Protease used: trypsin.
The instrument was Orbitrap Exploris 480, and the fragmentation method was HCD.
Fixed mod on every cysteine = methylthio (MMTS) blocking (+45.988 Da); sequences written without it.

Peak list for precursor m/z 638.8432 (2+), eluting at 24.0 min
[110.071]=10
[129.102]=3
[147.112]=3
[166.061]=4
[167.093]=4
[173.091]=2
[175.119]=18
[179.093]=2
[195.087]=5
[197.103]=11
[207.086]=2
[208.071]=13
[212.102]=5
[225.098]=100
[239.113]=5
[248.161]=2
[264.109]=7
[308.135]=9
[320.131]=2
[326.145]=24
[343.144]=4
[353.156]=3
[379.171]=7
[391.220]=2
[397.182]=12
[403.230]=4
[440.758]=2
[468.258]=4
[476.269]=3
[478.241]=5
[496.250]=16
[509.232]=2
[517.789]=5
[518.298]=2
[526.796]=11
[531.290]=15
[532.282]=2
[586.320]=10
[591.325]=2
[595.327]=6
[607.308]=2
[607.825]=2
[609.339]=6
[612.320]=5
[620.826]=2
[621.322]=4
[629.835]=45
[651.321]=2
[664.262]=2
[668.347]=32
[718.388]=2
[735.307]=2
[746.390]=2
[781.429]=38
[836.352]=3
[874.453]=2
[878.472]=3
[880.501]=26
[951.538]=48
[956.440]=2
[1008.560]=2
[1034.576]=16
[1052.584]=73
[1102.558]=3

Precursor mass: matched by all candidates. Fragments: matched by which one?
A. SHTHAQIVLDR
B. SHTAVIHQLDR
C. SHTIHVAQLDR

SHTAVIHQLDR, listed as B. The number of matched b and y ions is 11 for A, 21 for B and 13 for C.

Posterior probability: 99%
Peak annotations: 225.098 is b2, 1052.584 is y9, 951.538 is y8, 629.835 is prec-H2O 2+, 781.429 is y6, 668.347 is y5, 880.501 is y7, 326.145 is b3, 175.119 is y1, 1034.576 is y9-H2O, 496.250 is b5, 531.290 is y4, 397.182 is b4, 526.796 is y9 2+, 197.103 is a2, 110.071 is immonium H, 586.320 is y10-H2O 2+, 308.135 is b3-H2O, 379.171 is b4-H2O, 595.327 is y10 2+, 609.339 is b6, 478.241 is b5-H2O, 239.113 is internal HT, 517.789 is y9-H2O 2+, 468.258 is a5, 403.230 is y3, 1102.558 is b10, 476.269 is y8 2+, 591.325 is b6-H2O, 207.086 is b2-H2O, 391.220 is y6 2+, 746.390 is b7, 173.091 is internal TA, 440.758 is y7 2+, 874.453 is b8, 651.321 is y5-NH3